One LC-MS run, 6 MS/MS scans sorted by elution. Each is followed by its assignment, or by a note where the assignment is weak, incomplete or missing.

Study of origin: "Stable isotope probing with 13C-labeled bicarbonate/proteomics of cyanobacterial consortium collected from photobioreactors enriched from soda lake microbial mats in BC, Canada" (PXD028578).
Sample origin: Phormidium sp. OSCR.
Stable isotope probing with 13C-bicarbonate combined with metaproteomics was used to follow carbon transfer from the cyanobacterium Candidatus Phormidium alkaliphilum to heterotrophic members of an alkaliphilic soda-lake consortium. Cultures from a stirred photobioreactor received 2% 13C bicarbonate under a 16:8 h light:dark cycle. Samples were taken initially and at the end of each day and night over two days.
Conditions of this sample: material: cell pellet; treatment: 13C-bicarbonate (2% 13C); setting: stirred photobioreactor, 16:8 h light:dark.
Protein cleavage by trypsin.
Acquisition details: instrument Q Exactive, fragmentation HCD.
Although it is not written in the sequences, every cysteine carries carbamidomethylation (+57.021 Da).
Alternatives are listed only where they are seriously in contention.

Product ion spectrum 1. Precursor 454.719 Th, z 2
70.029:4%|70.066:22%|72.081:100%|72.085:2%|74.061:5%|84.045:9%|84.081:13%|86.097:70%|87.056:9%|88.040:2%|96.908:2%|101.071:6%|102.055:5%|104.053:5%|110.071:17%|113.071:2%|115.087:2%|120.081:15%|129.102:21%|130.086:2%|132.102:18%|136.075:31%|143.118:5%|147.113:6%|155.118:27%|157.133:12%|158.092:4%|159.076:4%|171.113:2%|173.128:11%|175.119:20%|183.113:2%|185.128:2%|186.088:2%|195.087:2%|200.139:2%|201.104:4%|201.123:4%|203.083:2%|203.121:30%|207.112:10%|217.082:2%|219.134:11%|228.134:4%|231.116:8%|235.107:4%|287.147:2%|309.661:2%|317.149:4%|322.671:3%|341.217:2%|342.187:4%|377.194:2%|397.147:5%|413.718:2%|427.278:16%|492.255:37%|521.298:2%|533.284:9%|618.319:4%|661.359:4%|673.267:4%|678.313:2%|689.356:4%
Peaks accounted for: -
Leading candidate: no reliable match

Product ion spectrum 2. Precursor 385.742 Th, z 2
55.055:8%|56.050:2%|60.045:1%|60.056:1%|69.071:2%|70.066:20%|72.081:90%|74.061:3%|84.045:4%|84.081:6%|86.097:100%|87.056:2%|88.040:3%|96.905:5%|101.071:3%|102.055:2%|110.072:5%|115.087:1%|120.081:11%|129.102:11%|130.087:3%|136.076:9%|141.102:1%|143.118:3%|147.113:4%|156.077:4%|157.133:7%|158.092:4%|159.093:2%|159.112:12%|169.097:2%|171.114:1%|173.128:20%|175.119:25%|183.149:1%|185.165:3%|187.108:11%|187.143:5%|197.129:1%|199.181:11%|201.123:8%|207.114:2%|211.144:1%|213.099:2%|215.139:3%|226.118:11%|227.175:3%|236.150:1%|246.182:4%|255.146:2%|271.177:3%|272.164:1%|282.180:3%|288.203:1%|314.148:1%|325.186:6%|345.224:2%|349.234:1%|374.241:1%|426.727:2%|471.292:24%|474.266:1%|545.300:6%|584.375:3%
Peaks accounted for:
147.113 → y_1 +K
246.182 → y_2 +V
374.241 → y_3 +Q
471.292 → y_4 +P
236.150 → y_4^2
584.375 → y_5 +L
187.108 → b_2 +VS
129.102 → y_1-H2O
130.087 → y_1-NH3
169.097 → b_2-H2O
282.180 → b_3-H2O
159.112 → a_2
173.128 → internal-SL-CO
183.149 → internal-LP-CO
201.123 → internal-SL
211.144 → internal-LP
226.118 → internal-PQ
325.186 → internal-PQV
60.045 → Imm-S
70.066 → Imm-P
72.081 → Imm-V
84.045 → Imm-Q-NH3
84.081 → Imm-K-NH3
86.097 → Imm-L/I
101.071 → Imm-Q
Leading candidate: VSLPQVK
How sure: 75%
Could also be: anything else 25%

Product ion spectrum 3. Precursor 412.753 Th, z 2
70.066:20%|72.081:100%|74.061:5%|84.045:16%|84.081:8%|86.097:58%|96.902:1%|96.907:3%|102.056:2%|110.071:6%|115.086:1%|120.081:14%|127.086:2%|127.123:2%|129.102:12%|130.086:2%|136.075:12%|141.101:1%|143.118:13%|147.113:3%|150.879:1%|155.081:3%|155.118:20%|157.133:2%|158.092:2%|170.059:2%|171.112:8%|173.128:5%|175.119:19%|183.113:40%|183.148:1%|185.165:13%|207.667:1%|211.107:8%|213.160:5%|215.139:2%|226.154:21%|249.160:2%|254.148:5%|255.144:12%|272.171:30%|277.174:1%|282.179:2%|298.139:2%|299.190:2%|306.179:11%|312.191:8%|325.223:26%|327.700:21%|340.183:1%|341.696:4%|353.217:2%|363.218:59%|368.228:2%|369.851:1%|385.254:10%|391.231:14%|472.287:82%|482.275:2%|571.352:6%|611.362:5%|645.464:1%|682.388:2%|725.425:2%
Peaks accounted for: -
Leading candidate: none found

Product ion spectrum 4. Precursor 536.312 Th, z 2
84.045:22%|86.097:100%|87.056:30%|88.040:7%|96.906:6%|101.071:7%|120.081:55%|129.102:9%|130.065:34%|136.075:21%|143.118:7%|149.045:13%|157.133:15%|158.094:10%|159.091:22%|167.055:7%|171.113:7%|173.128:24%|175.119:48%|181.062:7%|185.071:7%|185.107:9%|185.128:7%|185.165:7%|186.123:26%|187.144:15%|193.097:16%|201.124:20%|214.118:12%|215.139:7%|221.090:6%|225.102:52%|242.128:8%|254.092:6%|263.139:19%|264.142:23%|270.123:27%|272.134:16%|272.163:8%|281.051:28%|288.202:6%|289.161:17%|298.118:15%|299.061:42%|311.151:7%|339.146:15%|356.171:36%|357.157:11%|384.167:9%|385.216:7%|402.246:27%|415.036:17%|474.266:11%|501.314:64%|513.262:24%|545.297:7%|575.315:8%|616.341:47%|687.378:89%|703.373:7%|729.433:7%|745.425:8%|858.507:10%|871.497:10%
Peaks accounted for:
175.119 → y_1 +R
288.202 → y_2 +L
687.378 → y_6
871.497 → y_8 +AL
201.124 → b_2 +SI
272.163 → b_3 +A
158.094 → y_1-NH3
173.128 → a_2
86.097 → Imm-L/I
87.056 → Imm-N
88.040 → Imm-D
Leading candidate: SIALVDNALR
How sure: 50%
Could also be: anything else 50%

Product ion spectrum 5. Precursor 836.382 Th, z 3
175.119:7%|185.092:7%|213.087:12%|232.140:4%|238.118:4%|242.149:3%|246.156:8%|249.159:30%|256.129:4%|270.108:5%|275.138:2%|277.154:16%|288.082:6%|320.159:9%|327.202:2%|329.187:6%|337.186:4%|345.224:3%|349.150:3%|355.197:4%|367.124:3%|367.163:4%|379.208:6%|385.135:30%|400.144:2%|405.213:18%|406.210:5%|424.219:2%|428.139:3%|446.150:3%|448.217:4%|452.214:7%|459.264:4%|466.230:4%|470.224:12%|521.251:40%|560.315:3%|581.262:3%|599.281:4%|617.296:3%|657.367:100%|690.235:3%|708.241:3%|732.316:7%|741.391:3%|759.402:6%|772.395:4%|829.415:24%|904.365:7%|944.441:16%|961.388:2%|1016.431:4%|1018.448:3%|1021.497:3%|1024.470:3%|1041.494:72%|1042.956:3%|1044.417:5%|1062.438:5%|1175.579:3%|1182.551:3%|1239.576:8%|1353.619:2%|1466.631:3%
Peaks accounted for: -
Leading candidate: no confident match

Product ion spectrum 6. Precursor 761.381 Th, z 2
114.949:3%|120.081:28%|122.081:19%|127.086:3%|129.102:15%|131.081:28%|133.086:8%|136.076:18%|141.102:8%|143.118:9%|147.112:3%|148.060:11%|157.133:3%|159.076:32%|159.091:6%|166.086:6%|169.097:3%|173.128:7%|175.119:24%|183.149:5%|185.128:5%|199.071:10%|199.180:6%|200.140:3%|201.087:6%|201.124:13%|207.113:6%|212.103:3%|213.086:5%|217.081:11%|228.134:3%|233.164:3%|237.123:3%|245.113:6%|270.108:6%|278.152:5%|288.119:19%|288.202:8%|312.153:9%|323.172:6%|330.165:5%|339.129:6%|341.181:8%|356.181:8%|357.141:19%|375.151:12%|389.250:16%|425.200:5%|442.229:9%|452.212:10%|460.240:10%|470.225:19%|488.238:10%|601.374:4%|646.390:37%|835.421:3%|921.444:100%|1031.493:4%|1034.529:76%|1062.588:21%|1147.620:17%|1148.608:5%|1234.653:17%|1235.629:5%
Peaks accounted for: -
Leading candidate: unassigned